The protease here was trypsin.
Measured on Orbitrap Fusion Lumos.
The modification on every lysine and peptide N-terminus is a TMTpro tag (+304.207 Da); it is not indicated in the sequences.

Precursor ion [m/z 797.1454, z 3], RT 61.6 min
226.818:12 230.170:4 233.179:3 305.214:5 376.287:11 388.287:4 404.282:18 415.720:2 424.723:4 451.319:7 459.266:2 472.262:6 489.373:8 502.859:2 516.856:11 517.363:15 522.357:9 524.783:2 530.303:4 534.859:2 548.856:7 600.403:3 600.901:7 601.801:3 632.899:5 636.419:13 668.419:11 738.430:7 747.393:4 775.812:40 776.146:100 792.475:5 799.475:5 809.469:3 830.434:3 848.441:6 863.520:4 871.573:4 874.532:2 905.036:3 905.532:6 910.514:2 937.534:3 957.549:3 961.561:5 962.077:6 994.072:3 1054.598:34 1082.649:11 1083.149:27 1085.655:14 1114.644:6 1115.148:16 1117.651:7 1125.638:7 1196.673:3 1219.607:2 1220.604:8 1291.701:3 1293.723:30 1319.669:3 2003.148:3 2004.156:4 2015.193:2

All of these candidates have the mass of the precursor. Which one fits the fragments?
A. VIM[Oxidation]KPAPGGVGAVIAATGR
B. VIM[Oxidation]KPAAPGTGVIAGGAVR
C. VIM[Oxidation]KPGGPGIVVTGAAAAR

The answer is B. Ion matches (b and y): 8 for A, 14 for B and 8 for C.

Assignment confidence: almost certain
Assignments:
tag ion 305.214
a1 376.287
b1 404.282
y5 459.266
a2 489.373
b2 517.363
y6 530.303
b4^2 548.856
b3-CH4SO 600.403
b6^2 632.899
b7^2 668.419
p-CH4SO^3 775.812
p-CH4SO^3 isotope 776.146
y9 799.475
y16^2 863.520
y11 957.549
y12 1054.598
y13 1125.638
y14 1196.673
y15 1293.723